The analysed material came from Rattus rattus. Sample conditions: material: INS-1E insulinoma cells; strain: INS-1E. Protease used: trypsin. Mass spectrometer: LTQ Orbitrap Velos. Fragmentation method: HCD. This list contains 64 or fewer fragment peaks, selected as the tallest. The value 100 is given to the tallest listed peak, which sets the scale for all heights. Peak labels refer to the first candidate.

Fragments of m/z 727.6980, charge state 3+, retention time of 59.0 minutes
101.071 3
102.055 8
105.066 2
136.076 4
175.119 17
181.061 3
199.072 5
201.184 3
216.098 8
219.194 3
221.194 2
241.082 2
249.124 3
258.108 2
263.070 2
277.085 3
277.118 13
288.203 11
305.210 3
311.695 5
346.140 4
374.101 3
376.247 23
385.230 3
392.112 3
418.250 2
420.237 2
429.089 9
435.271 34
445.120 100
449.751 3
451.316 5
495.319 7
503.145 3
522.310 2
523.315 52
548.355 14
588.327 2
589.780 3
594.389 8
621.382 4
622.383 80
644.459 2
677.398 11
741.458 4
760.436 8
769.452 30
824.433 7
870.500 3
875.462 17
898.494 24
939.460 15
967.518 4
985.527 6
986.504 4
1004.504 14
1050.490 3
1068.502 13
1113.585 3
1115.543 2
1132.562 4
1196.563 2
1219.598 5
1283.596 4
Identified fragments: {"imm Q": 101.07, "imm E": 102.06, "y1": 175.12, "int(SQ)": 216.10, "int(FE-CO)": 249.12, "int(QE)": 258.11, "int(DM(ox))": 263.07, "int(M(ox)E)": 277.09, "int(FE)": 277.12, "y2": 288.20, "intact tag": 305.21, "int(EDM(ox)-H2O)": 374.10, "b1": 376.25, "int(EDM(ox))": 392.11, "y3-NH3": 418.25, "y3": 435.27, "a2": 495.32, "b2": 523.32, "y4": 548.36, "y9-H2O(2+)": 589.78, "a3": 594.39, "b3": 622.38, "y5": 677.40, "a4": 741.46, "y6-CH4SO": 760.44, "b4": 769.45, "y6": 824.43, "a5": 870.50, "y7-CH4SO": 875.46, "b5": 898.49, "y7": 939.46, "b6-H2O": 967.52, "b6": 985.53, "y8-CH4SO": 1004.50, "y8-H2O": 1050.49, "y8": 1068.50, "b7": 1113.59, "y9-CH4SO": 1132.56, "y9": 1196.56, "y10-CH4SO": 1219.60, "y10": 1283.60}
Best match: (itraq8)-AFVFESQEDM(ox)EIFLR, probability 99%
PTMs: an iTRAQ 8-plex tag on the N-terminus and oxidation on M10 | Formula: C92[13C]7H149N22[15N]O30S | Calculated mass: 2180.0767 Da | Precursor error: -2.1 ppm | Explained intensity: 73% | Bond coverage: 14 of 14 | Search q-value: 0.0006 | Neutral mass: 2180.072 Da | Order not shown by the fragments: none